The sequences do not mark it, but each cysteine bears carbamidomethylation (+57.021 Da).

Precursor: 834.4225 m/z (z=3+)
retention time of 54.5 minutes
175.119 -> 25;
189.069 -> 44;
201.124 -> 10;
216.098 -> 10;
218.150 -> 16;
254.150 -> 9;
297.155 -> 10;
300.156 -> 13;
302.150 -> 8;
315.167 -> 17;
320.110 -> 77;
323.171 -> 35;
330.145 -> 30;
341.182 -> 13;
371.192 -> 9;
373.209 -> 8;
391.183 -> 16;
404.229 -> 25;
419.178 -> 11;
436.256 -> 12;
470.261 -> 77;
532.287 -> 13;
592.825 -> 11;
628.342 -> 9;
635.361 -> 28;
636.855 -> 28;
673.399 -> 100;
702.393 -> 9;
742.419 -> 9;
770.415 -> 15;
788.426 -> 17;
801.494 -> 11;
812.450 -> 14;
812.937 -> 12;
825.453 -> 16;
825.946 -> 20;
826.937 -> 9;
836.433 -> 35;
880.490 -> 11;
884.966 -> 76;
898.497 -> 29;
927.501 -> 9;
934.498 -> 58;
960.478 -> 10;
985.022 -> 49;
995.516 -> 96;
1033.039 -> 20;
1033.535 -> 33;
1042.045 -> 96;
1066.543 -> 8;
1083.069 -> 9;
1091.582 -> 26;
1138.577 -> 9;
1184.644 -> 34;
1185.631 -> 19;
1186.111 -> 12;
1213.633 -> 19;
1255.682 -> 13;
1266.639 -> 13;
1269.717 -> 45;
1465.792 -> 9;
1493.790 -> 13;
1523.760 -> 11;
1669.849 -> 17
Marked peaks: 218.150 [y2] | 404.229 [y3] | 532.287 [y4] | 702.393 [y6] | 960.478 [y8] | 1669.849 [y14] | 884.966 [y15^2] | 934.498 [y16^2] | 985.022 [y17^2] | 1042.045 [y18^2] | 1091.582 [y19^2] | 189.069 [b2] | 320.110 [b3] | 419.178 [b4] | 201.124 [y2-NH3] | 628.342 [y5-NH3] | 1033.039 [y18-H2O^2] | 1033.535 [y18-NH3^2] | 1083.069 [y19-NH3^2] | 1523.760 [b14-H2O] | 391.183 [a4] | 216.098 [int NT] | 297.155 [int VNT-H2O] | 300.156 [int EGI] | 315.167 [int VNT]
Rank 1: MGMVNTVVPVDRLEEEGIQWAK
Probability: 99%
Error: +0.1 ppm; Explained intensity: 43%; Bonds covered: 12 of 21; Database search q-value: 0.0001; Organism: Synechocystis sp.

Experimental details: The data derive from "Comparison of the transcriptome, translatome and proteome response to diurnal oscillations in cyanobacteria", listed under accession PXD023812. Source organism: Synechocystis sp. PCC 6803 substr. GT-I. Experimental condition: strain: PCC 6803 substrain GT-I; material: cells; medium: BG-11; setting: turbidostat photobioreactor, artificial day-night light regime, 7% CO2. Digested with trypsin. Instrument used: Q Exactive HF. Fragmentation used: HCD.